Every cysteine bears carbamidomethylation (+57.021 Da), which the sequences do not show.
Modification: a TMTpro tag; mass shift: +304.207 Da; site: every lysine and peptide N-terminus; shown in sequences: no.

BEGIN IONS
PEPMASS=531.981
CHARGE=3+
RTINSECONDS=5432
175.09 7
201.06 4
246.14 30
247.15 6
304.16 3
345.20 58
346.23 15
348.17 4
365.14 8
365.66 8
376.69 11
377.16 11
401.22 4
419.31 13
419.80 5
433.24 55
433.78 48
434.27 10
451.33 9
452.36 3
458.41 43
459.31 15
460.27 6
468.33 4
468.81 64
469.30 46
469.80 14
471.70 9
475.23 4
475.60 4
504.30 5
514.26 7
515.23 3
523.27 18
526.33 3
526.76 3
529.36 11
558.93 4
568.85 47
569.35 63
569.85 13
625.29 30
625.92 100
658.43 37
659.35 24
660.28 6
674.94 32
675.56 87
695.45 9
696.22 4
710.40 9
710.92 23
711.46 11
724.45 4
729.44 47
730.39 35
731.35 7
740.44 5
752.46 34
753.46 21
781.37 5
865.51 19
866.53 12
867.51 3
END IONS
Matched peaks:
m/z 175.09: y1
m/z 246.14: y2
m/z 345.20: y3
m/z 365.14: y7(2+)
m/z 376.69: b5(2+)
m/z 433.24: b6(2+)
m/z 458.41: y4
m/z 459.31: y4 13C
m/z 468.81: b7(2+)
m/z 475.23: b2
m/z 504.30: a3
m/z 514.26: b3-H2O
m/z 523.27: y10-NH3(2+) or y10-H2O(2+)
m/z 529.36: y5
m/z 568.85: b9(2+)
m/z 625.29: b10(2+)
m/z 658.43: y6
m/z 674.94: b11(2+)
m/z 695.45: b4
m/z 710.40: b12(2+)
m/z 711.46: y7-H2O
m/z 724.45: a5
m/z 729.44: y7
m/z 752.46: b5
m/z 753.46: b5 13C
m/z 865.51: b6
m/z 866.53: b6 13C
ID: GIGYGIAEALVAR (99%)
Mods: only the fixed ones; Formula: C66[13C]7H121N17[15N]2O20; Theoretical neutral mass: 1592.9211 Da; Explained intensity: 51%; Bond coverage: 10 of 12; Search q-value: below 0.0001; Protein: Putative short chain oxidoreductase (KY5_1079c, A0A291Q3M2); Taxon: Streptomyces formicae; Residues whose order the peaks leave open: G1-I2, G3-Y4

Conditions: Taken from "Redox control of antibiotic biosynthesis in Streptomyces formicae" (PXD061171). The origin of the sample is Streptomyces formicae. Experimental condition: material: whole-cell biomass; medium: SFM agar; time: 5 days growth. Peptides were produced with trypsin as the protease. Spectra were acquired by CID fragmentation; the instrument was Orbitrap Eclipse. The fragment scans are low resolution (about ±0.5 m/z).